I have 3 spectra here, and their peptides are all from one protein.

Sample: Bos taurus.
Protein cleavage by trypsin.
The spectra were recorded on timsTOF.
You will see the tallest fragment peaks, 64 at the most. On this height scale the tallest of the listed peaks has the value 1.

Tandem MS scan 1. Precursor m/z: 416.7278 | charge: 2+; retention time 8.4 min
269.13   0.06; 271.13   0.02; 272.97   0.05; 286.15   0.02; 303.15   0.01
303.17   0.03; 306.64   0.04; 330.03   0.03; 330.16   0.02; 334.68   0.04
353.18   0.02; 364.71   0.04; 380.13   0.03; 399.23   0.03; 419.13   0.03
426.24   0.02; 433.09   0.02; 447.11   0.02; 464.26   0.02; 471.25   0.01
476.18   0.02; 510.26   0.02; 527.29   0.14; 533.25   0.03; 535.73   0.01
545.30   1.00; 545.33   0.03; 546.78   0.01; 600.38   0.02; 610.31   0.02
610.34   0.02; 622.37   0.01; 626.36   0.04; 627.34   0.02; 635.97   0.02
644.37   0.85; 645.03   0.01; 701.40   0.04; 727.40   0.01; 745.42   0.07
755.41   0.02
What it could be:
1. STVEIQR, 99%
What each peak is: 303.17: y2, 545.30: y4, 644.37: y5, 745.42: y6, 286.15: y2-NH3, 399.23: y3-NH3, 527.29: y4-H2O, 626.36: y5-H2O, 627.34: y5-NH3, 727.40: y6-H2O

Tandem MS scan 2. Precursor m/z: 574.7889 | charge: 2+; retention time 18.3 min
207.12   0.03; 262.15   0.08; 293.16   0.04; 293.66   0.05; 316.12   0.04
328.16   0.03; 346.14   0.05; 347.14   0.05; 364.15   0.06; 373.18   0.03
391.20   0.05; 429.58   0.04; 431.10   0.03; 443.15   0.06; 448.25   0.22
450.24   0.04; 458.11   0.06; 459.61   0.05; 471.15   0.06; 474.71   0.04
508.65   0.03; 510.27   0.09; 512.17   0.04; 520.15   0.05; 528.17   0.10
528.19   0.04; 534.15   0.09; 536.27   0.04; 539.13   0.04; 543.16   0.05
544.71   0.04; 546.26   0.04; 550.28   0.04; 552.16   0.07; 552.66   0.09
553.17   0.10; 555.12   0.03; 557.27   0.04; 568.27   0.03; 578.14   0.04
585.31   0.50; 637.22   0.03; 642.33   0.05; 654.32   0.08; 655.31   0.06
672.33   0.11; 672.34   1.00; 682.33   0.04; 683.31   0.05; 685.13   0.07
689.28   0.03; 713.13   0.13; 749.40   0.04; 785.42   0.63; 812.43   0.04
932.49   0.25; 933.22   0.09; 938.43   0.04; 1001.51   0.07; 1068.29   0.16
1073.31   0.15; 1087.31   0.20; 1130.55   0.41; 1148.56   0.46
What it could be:
1. ESFLSHSSVR, 99%
What each peak is: 448.25: y4, 585.31: y5, 293.16: y5 2+, 672.34: y6, 785.42: y7, 932.49: y8, 510.27: y9 2+, 364.15: b3, 654.32: y6-H2O, 655.31: y6-NH3, 328.16: y6-NH3 2+, 1001.51: y9-H2O, 346.14: b3-H2O, 546.26: b5-H2O, 683.31: b6-H2O, 1148.56: precursor

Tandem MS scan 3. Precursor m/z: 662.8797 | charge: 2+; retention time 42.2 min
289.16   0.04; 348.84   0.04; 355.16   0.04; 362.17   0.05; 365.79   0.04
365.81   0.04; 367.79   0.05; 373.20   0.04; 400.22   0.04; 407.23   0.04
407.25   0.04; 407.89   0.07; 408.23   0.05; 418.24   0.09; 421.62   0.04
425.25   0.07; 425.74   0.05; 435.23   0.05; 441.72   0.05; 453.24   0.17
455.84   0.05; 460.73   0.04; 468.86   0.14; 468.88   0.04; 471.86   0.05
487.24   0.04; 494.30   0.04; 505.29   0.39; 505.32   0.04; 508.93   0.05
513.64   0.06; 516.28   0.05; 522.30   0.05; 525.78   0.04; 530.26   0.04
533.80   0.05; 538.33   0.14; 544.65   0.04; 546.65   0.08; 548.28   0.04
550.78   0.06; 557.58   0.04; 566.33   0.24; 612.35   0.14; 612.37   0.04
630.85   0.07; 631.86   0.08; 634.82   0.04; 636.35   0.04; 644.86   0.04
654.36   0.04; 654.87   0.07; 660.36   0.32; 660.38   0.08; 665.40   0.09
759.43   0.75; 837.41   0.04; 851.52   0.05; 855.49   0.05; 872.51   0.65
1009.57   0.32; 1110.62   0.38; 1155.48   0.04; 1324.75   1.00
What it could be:
1. TLTHLVLEGSVR, 99%
What each peak is: 418.24: y4, 660.36: y6, 759.43: y7, 872.51: y8, 1009.57: y9, 505.29: y9 2+, 1110.62: y10, 612.35: y11 2+, 453.24: b4, 566.33: b5, 665.40: b6, 530.26: y5-NH3, 855.49: y8-NH3, 435.23: b4-H2O, 538.33: a5, 654.36: precursor-NH3 2+, 1324.75: precursor

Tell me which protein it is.
NACHT domain-containing protein (LOC100301263, G3N2C1).

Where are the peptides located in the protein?
ESFLSHSSVR (584-593), TLTHLVLEGSVR (632-643), STVEIQR (900-906).

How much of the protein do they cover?
A total of 29 of 937 residues (3%).